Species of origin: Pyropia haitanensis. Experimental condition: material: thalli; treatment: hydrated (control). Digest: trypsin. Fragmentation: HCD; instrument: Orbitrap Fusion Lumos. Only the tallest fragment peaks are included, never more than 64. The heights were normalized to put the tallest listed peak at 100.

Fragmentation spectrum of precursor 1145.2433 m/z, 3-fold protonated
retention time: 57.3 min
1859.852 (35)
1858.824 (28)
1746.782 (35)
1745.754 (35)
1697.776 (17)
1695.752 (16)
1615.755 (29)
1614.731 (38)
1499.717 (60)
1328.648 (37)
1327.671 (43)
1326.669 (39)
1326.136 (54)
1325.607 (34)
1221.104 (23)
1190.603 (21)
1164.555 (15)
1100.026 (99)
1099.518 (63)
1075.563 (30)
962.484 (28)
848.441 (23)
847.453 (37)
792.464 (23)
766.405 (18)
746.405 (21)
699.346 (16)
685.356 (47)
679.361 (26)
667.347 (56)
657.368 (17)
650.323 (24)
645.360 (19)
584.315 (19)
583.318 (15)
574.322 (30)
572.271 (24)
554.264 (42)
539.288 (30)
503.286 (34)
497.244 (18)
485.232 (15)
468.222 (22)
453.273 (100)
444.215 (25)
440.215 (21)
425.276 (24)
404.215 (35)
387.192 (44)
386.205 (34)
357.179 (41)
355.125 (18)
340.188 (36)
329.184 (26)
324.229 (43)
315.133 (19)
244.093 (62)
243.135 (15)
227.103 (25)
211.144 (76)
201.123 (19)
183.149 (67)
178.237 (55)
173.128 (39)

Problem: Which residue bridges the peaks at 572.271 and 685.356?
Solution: Gap of 113.085 observed, consistent with residue mass 113.084 for leucine or isoleucine (L/I).

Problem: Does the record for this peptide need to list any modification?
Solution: No, there is none to report.

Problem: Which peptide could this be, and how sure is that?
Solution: TVQDAGLVPIIEPEILMDGDHDIDTTAAVQEK 99%

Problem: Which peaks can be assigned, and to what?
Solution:
- y3+, 404.215
- y4+, 503.286
- y5+, 574.322
- y6+, 645.360
- y7+, 746.405
- y8+, 847.453
- y9+, 962.484
- y10+, 1075.563
- y11+, 1190.603
- y12+, 1327.671
- y14+, 1499.717
- y15+, 1614.731
- y16+, 1745.754
- y17+, 1858.824
- y20++, 1099.518
- b2+, 201.123
- b3+, 329.184
- b4+, 444.215
- b6+, 572.271
- b7+, 685.356
- y3-H2O+, 386.205
- y3-NH3+, 387.192
- y4-H2O++, 243.135
- b5-H2O+, 497.244
- b6-H2O+, 554.264
- b7-H2O+, 667.347
- b8-H2O+, 766.405
- a2+, 173.128
- int PI-CO, 183.149
- int PI, 211.144
- int EP, 227.103
- int QD, 244.093
- int QDA, 315.133
- int PII, 324.229
- int IEP, 340.188
- int VQE, 357.179
- int PIIE, 453.273
- int PEILM, 584.315
- int PEILMD, 699.346
- y20++ 13C, 1100.026